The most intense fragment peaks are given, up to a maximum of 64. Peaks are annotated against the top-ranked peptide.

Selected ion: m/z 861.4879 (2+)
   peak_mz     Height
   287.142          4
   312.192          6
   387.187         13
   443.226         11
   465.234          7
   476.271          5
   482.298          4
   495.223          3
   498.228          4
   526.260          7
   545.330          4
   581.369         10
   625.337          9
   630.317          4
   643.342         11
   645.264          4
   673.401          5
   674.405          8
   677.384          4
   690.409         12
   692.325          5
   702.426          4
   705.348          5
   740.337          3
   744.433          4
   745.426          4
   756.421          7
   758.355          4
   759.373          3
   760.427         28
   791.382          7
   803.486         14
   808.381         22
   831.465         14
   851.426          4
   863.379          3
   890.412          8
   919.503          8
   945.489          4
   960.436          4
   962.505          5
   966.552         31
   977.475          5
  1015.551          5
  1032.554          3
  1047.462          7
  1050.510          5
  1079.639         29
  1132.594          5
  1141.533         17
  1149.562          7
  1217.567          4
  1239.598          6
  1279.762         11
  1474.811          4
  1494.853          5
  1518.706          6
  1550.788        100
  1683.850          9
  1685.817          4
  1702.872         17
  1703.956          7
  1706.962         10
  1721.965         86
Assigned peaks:
- y4, 476.271
- y5 +K[hydroxyisobutyryl], 690.409
- y6 +L, 803.486
- y7 +Y, 966.552
- y8 +L, 1079.639
- y10 +TV, 1279.762
- y12 +NT, 1494.853
- b4, 443.226
- b6 +TV, 643.342
- b7 +L, 756.421
- b8 +Y, 919.503
- b9 +L, 1032.554
- b12 +K[hydroxyisobutyryl]EV, 1474.811
- b5-H2O, 526.260
- b6-H2O, 625.337
- b9-NH3, 1015.551
- parent, 1721.965
Sequences that fit: {"LNNTTVLYLK[hydroxyisobutyryl]EVTK": "probable, 90%"}
Molecular formula: C78H132N18O25; Monoisotopic mass: 1720.9611 Da; Mass error: +0.1 ppm; Cleavages seen: 8 of 13; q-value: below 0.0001; Observed mass: 1720.961 Da

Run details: The biological source of the sample is Mus musculus. Conditions of this sample: material: kidney. The proteins had been digested by trypsin. The experiment used timsTOF Pro as its mass spectrometer. These are deconvoluted peaks, so an ion of higher charge, the precursor included, can appear at its 1+ m/z.